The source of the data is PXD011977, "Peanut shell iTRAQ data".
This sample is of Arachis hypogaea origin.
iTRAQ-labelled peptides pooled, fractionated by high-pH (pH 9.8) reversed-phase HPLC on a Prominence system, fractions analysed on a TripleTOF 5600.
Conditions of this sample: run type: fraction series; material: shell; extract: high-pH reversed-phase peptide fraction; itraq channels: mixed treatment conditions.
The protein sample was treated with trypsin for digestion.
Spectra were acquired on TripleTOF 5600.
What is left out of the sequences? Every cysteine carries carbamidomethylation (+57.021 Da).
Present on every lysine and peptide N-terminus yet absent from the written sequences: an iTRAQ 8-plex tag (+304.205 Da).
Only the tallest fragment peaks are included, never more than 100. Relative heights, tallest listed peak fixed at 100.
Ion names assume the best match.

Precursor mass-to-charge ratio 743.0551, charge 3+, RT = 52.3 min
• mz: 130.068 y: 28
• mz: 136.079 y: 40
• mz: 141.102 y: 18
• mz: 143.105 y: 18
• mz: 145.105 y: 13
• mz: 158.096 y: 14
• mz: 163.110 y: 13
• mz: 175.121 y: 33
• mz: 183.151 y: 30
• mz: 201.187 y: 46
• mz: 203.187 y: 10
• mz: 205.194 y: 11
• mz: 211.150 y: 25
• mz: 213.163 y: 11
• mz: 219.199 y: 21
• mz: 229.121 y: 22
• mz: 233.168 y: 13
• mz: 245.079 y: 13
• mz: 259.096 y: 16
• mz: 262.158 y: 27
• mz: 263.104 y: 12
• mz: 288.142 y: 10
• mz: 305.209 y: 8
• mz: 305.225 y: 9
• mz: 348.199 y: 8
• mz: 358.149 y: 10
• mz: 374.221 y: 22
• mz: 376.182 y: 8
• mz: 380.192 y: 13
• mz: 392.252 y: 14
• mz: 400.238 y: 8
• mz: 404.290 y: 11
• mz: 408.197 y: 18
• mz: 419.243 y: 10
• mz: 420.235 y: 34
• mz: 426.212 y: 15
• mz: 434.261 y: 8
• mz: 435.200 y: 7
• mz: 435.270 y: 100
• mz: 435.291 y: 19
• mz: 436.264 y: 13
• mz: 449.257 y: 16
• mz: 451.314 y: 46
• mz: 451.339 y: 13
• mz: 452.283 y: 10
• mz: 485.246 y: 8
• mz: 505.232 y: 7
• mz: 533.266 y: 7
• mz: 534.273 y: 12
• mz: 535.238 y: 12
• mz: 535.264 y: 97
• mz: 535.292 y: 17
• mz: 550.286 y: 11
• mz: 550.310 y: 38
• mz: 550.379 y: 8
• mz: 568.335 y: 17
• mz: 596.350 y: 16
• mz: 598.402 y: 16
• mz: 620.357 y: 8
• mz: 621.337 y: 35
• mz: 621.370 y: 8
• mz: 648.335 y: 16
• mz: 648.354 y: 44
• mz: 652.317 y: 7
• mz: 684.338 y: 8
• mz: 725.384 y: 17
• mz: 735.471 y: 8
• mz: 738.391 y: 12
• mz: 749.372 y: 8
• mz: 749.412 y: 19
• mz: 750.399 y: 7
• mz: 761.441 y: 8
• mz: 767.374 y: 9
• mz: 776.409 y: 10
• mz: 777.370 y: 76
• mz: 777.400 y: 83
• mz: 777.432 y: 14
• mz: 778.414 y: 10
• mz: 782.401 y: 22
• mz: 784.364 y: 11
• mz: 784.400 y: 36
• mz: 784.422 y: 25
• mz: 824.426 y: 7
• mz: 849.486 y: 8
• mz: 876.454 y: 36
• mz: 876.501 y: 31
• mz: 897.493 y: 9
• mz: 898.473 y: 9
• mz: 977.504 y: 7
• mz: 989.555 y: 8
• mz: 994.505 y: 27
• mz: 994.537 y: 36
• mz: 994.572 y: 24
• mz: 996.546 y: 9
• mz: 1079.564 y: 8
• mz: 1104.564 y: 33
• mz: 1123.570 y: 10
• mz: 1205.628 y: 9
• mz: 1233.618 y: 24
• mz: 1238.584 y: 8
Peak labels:
136.079: Imm-Y
175.121: y1
392.252: a1
420.235: b1
435.270: y3
533.266: y4-NH3
535.264: b2
620.357: a3
621.337: y5
648.354: b3
767.374: y6-NH3
777.400: b4
784.400: y6
876.454: b5
897.493: y7
977.504: y8-NH3
989.555: b6
994.537: y8
1104.564: b7
1123.570: y9
1205.628: a8
1233.618: b8
1238.584: y10
Possible identities:
1) DDIEVLDEPLYAN(+0.98)FLR | 98%
Molecular formula: C94[13C]7H155N22[15N]O33; Precursor mass error: +3.2 ppm; Cleavages seen: 13 of 15; Precursor neutral mass: 2226.143 Da; Order not shown by the fragments: A12-N13, F14-L15